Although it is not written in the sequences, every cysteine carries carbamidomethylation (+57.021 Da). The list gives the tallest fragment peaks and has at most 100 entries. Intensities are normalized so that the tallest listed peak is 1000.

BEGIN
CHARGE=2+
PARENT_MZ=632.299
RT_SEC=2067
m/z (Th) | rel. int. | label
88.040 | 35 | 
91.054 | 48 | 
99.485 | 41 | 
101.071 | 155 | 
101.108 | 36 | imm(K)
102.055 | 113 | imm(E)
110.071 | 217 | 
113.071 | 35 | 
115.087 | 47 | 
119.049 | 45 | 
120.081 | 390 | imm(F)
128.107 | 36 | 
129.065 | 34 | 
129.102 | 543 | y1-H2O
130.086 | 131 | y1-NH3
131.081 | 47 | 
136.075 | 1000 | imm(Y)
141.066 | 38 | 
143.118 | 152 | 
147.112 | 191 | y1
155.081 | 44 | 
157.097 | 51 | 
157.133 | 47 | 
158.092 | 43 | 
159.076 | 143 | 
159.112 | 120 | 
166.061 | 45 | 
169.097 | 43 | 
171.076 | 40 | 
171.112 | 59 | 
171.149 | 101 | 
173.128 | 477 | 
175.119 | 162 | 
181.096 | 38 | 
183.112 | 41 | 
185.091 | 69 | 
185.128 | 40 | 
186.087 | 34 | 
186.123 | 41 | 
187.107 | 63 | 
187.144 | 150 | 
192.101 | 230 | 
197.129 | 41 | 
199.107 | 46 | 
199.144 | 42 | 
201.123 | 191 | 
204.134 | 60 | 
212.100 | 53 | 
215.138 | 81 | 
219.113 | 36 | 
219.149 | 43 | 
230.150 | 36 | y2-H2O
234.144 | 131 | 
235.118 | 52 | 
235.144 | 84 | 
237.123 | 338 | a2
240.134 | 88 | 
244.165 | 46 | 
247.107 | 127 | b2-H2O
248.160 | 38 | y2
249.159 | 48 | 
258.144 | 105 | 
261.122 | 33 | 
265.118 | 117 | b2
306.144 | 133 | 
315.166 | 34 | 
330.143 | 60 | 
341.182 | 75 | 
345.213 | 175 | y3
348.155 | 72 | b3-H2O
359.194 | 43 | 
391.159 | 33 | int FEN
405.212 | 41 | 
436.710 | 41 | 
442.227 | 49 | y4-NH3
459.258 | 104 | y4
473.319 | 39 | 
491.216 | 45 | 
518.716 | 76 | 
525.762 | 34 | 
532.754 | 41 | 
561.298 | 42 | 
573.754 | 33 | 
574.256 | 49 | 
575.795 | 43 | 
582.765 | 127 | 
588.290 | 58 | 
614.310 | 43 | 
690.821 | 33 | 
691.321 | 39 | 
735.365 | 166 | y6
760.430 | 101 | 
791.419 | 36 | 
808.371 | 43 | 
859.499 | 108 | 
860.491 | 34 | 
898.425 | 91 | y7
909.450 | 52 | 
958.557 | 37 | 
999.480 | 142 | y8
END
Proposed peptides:
1. YTTYFENPTK | 99%
Chemical formula: C59H82N12O19
Share of listed intensity explained: 40%
Cleavages seen: 7 of 9
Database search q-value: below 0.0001
Source protein: Flavodoxin-like domain-containing protein (PTTT1_LOCUS17016, A0A8J9X2Y4)
Measured neutral mass: 1262.583 Da

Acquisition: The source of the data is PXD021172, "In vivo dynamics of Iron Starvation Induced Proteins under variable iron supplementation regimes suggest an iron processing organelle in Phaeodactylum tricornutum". The analysed material came from Phaeodactylum tricornutum. Cells grown in Mf medium, then 3 days iron-deficient ± 1 µM Ga(III)-DFCH; sonication with digitonin, acetone precipitation, trypsin digestion, ZipTip desalting; nanoLC C18 50 cm, 2 h gradient, Q Exactive Plus, HCD Top20 DDA. Sample details: material: cells. Cleaved with trypsin. The instrument was Q Exactive Plus.